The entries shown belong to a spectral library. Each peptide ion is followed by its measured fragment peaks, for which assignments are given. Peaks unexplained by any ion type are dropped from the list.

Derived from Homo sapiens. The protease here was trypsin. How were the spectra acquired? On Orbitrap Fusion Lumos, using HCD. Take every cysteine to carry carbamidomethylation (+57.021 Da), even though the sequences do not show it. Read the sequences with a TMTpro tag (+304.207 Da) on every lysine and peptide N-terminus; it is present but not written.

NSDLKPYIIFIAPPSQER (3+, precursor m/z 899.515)
136.076	18	imm(Y)
175.119	32	y1
583.855	63	b5++
621.317	38	b3
696.331	28	y6-NH3
713.357	100	y6
713.914	38	b7++
770.457	41	b8++
784.394	55	y7
826.998	52	b9++
897.477	20	y8
1044.546	44	y9
1157.630	39	y10
1530.831	41	y13
1531.833	64	y13 isotope
ID confidence: almost certain

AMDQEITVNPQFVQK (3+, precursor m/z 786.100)
120.081	5	imm(F)
197.128	5	internal IT-H2O
198.123	7	internal PQ-CO
215.139	5	internal IT
226.118	41	internal PQ
244.092	5	internal DQ
305.214	9	whole tag
340.161	11	internal NPQ
373.186	20	internal PQF
376.251	19	b1
451.320	55	y1
472.255	7	internal PQFV
507.292	24	b2
517.303	5	y6-NH3++
525.816	17	y6++
561.368	7	y2-H2O
562.351	20	y2-NH3
579.378	61	y2
622.319	41	b3
678.446	52	y3
750.377	38	b4
825.514	44	y4
851.423	8	a5
879.419	100	b5
936.547	5	y5-NH3
953.573	4	y5
964.508	5	a6
992.502	33	b6
1050.625	39	y6
1075.539	32	b7-H2O
1093.550	23	b7
1164.665	10	y7
1174.607	13	b8-H2O
1175.617	13	b8-H2O isotope
1192.618	9	b8
1306.662	16	b9
ID confidence: almost certain

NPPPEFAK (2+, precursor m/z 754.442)
227.102	2	internal PE
305.214	9	whole tag
324.155	2	internal PPE
391.262	14	a1
419.257	83	b1
421.207	4	internal PPPE
448.263	9	y5++
451.319	14	y1
471.223	2	internal PPEF
496.790	45	y6++
516.309	16	b2
522.356	11	y2
542.259	2	internal PPEFA
545.316	38	y7++
568.276	3	internal PPPEF
585.368	2	a3
639.313	5	internal PPPEFA
669.425	14	y3
745.928	9	precursor-NH3++
798.468	3	y4
839.456	2	b5
895.520	38	y5
986.524	2	b6
992.573	46	y6
1057.564	2	b7
1071.615	4	y7-H2O
1089.625	100	y7
ID confidence: almost certain

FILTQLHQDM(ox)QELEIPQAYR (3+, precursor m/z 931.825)
110.071	35	imm(H)
175.118	13	y1
266.124	7	internal HQ
297.155	6	internal PQA
305.214	6	whole tag
338.181	6	y2
409.219	6	y3
452.283	19	b1
565.365	26	b2
579.354	15	b7++
617.303	11	y5-NH3
634.330	100	y5
643.383	17	b8++
678.451	26	b3
700.896	30	b9++
747.414	32	y6
761.489	9	b4-H2O
774.414	7	b10++
779.498	15	b4
838.445	6	b11++
855.415	10	y14-CH4SO++
876.457	23	y7
887.413	10	y14++
889.547	12	b5-H2O
902.964	16	b12++
907.557	45	b5
910.490	27	precursor-CH4SO+++
926.151	12	precursor-NH3+++
959.509	8	b13++
989.541	32	y8
1020.641	49	b6
1024.028	15	b14++
1080.571	7	b15++
1118.583	19	y9
1157.699	6	b7
1229.617	7	y10-NH3
1246.643	18	y10
1329.679	24	y11-CH4SO
1393.684	6	y11
1444.706	32	y12-CH4SO
1508.702	9	y12
1572.763	20	y13-CH4SO
1709.825	10	y14-CH4SO
ID confidence: almost certain

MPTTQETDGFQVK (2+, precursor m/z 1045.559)
305.214	19	whole tag
408.259	31	a1
436.254	100	b1
451.319	46	y1
550.388	21	y2
634.355	8	b3
678.446	17	y3
735.402	8	b4
825.515	7	y4
827.933	5	y12++
863.461	10	b5
882.536	38	y5
992.503	12	b6
997.563	12	y6
1036.554	8	precursor-H2O++
1093.551	6	b7
1098.610	14	y7
1208.579	21	b8
1227.655	10	y8
1265.600	5	b9
1412.667	8	b10
1456.756	5	y10
1540.726	9	b11
1639.792	6	b12
1654.859	27	y12
ID confidence: almost certain